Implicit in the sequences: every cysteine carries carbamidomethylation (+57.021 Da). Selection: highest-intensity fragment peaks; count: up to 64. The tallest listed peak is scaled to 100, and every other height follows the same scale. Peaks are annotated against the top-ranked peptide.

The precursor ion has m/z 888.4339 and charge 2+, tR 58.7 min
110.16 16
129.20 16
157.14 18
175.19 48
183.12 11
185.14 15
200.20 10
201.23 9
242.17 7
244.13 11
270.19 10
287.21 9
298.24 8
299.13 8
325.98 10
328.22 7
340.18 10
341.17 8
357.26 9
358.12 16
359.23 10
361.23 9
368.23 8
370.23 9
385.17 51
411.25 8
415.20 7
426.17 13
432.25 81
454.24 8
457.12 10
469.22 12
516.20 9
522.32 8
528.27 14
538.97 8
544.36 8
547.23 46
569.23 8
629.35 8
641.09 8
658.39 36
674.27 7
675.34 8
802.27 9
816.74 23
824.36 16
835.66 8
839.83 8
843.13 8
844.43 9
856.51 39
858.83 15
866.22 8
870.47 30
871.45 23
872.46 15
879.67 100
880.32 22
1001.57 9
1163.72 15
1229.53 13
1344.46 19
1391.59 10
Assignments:
| m/z | ion |
|---|---|
| 175.19 | y1 +R |
| 432.25 | y3 +KE |
| 547.23 | y4 +D |
| 1391.59 | y11 |
| 270.19 | b2 +RL |
| 385.17 | b3 +D |
| 516.20 | b4 +M |
| 629.35 | b5 +L |
| 1001.57 | b8 +NEE |
| 1229.53 | b10 +LD |
| 1344.46 | b11 +D |
| 157.14 | y1-H2O |
| 415.20 | y3-NH3 |
| 368.23 | b3-NH3 |
| 129.20 | a1 |
| 242.17 | a2 |
| 357.26 | a3 |
| 844.43 | a7 |
| 879.67 | prec-H2O^2+ |
Candidate: RLDMLNEELDDKER, very strong
Modified residues: none | Calculated monoisotopic mass: 1774.8520 Da | Precursor mass error: +0.7 ppm | Explained intensity: 46% | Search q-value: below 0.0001 | Order not shown by the fragments: R1-L2, N6-E8, L9-D10, K12-E13

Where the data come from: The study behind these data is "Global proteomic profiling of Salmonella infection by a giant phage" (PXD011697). The material is from Salmonella phage SPN3US. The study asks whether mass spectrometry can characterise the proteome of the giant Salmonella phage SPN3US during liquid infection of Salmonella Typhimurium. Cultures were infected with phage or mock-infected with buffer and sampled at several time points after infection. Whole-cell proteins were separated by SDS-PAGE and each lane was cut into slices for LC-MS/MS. Sample conditions: material: cells; medium: M9CA medium with glucose. Protease: trypsin. The instrument was Orbitrap Fusion Lumos. Fragment tolerance: 0.5 m/z.